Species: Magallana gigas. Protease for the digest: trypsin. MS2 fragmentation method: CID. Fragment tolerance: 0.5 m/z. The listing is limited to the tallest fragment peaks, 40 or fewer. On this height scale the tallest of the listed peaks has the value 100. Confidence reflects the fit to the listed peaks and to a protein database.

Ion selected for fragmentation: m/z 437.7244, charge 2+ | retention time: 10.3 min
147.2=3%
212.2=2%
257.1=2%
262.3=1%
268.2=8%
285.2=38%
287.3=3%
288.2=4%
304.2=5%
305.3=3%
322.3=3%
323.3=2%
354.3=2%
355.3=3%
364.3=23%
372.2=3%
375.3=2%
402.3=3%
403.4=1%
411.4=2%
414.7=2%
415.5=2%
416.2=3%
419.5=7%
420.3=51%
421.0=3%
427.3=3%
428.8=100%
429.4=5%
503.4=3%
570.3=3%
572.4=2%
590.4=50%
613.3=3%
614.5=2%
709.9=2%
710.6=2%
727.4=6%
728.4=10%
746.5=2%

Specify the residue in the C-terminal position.
Lysine, K.

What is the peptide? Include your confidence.
FHSQLDK
Confidence in the match: confident
Competing matches: none close

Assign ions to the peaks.
- 428.8: precursor-H2O++
- 590.4: y5+
- 285.2: b2+
- 364.3: y6++
- 728.4: b6+
- 727.4: y6+
- 503.4: y4+
- 613.3: b5+
- 147.2: y1+
- 372.2: b3+
- 354.3: b3-H2O+
- 257.1: a2+
- 572.4: y5-H2O+
- 375.3: y3+
- 262.3: y2+

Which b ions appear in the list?
b2, b3, b5 and b6.

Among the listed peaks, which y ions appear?
y1, y2, y3, y4, y5 and y6.